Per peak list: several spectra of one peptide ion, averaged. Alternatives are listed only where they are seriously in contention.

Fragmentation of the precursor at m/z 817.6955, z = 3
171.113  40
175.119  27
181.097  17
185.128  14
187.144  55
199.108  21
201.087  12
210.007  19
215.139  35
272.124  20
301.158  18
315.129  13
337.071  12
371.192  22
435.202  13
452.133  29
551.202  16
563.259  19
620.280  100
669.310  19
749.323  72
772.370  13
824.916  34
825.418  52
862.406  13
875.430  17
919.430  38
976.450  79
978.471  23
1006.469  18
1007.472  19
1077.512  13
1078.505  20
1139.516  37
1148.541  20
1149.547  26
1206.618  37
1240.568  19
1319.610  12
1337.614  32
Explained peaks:
175.119 y1
435.202 y3
563.259 y5
620.280 y6
749.323 y7
862.406 y8
919.430 y9
976.450 y10
1139.516 y11
1240.568 y12
1337.614 y13
669.310 y13++
215.139 b2
1319.610 y13-H2O
187.144 a2
171.113 internal-GL
181.097 internal-PT-H2O
199.108 internal-PT
315.129 internal-EGGA
Likeliest peptide: TLC[+57.0215]VVQE[+79.9663]GFPTYGGLEGGAMER
Probability correct: 99%
Not ruled out: none found
Modified residues: carbamidomethylation on C3 and phosphorylation on E7
Theoretical neutral mass: 2450.0647 Da
Explained intensity: 59%
From protein: Tryptophanase (tnaA, P0A853)
Protein positions: 296-317

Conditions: The sample is from Escherichia coli. The spectra were recorded with HCD fragmentation.